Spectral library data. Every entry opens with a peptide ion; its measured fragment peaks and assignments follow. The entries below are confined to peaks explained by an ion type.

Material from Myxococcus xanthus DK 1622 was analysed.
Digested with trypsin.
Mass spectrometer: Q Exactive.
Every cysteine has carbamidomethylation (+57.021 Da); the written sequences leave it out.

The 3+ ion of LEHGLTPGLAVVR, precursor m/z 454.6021
102.055 / 12% [imm E]
110.072 / 39% [imm H]
112.087 / 5% [imm R-NH3]
158.092 / 8% [y1-NH3]
175.119 / 56% [y1]
215.139 / 39% [a2]
242.150 / 5% [internal-GLA]
243.135 / 5% [b2]
257.161 / 19% [y2-NH3]
268.165 / 9% [internal-PGL]
274.187 / 31% [y2]
308.172 / 6% [internal-HGL]
339.201 / 6% [internal-PGLA]
356.230 / 27% [y7++]
373.256 / 48% [y3]
380.193 / 10% [b3]
409.220 / 9% [a4]
437.212 / 13% [b4]
444.293 / 100% [y4]
522.305 / 9% [a5]
550.302 / 19% [b5]
557.376 / 21% [y5]
614.400 / 56% [y6]
633.337 / 18% [b6-H2O]
651.345 / 23% [b6]
711.450 / 21% [y7]
787.409 / 6% [b8-H2O]
805.422 / 23% [b8]
How sure: secure, 99%

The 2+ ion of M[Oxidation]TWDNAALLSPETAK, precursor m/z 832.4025
129.103 / 32% [y1-H2O]
130.087 / 8% [y1-NH3]
147.113 / 14% [y1]
157.134 / 3% [internal-AL-CO]
159.092 / 59% [imm W]
185.092 / 11% [b2-CH4SO]
185.129 / 3% [internal-AL]
186.087 / 3% [internal-NA]
199.107 / 4% [internal-PE-CO]
201.123 / 3% [y2-NH3]
218.150 / 7% [y2]
221.096 / 29% [a2]
227.102 / 3% [internal-PE]
231.079 / 4% [b2-H2O]
249.090 / 47% [b2]
301.115 / 3% [internal-DNA]
302.114 / 4% [internal-WD]
314.135 / 3% [internal-SPE]
319.198 / 21% [y3]
328.150 / 10% [internal-PET]
372.149 / 4% [internal-DNAA]
399.186 / 3% [internal-PETA]
415.185 / 3% [internal-SPET]
416.157 / 4% [internal-WDN]
417.159 / 8% [b3-H2O]
427.217 / 4% [internal-LSPE]
435.168 / 19% [b3]
487.191 / 4% [internal-WDNA]
527.282 / 9% [y5-H2O]
532.187 / 8% [b4-H2O]
545.293 / 100% [y5]
550.197 / 10% [b4]
614.316 / 8% [y6-H2O]
632.326 / 87% [y6]
718.251 / 12% [b6-NH3]
735.277 / 10% [b6]
745.408 / 57% [y7]
788.304 / 3% [b7-H2O]
858.493 / 51% [y8]
929.530 / 71% [y9]
1000.562 / 26% [y10]
1114.611 / 25% [y11]
1212.613 / 3% [y12-NH3]
1229.635 / 38% [y12]
1415.710 / 20% [y13]
1516.770 / 3% [y14]
How sure: secure, 99%

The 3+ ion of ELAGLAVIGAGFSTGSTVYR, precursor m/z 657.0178
136.075 / 8% [imm Y]
143.118 / 18% [internal-GL-CO]
161.092 / 7% [internal-ST-CO]
171.113 / 22% [internal-GL]
175.119 / 40% [y1]
177.102 / 19% [internal-GF-CO]
186.088 / 10% [internal-GAG]
189.087 / 6% [internal-ST]
205.096 / 5% [internal-GF]
215.140 / 58% [a2]
225.123 / 7% [b2-H2O]
235.109 / 5% [internal-FS]
242.150 / 30% [internal-LAG]
243.134 / 10% [b2]
296.160 / 23% [b3-H2O]
299.172 / 6% [internal-IGAG]
313.187 / 20% [internal-AGLA]
321.155 / 10% [y2-NH3]
338.182 / 19% [y2]
341.218 / 8% [internal-GLAV]
353.183 / 30% [b4-H2O]
371.193 / 5% [b4]
426.714 / 6% [y8-H2O++]
437.250 / 7% [y3]
466.267 / 26% [b5-H2O]
484.278 / 6% [b5]
537.300 / 32% [b6-H2O]
555.312 / 19% [b6]
625.333 / 27% [y5]
636.369 / 10% [b7-H2O]
654.377 / 36% [b7]
682.352 / 90% [y6]
783.399 / 69% [y7]
870.432 / 100% [y8]
1017.496 / 21% [y9]
1074.528 / 38% [y10]
1145.560 / 7% [y11]
1202.573 / 31% [y12]
1315.672 / 9% [y13]
How sure: secure, 99%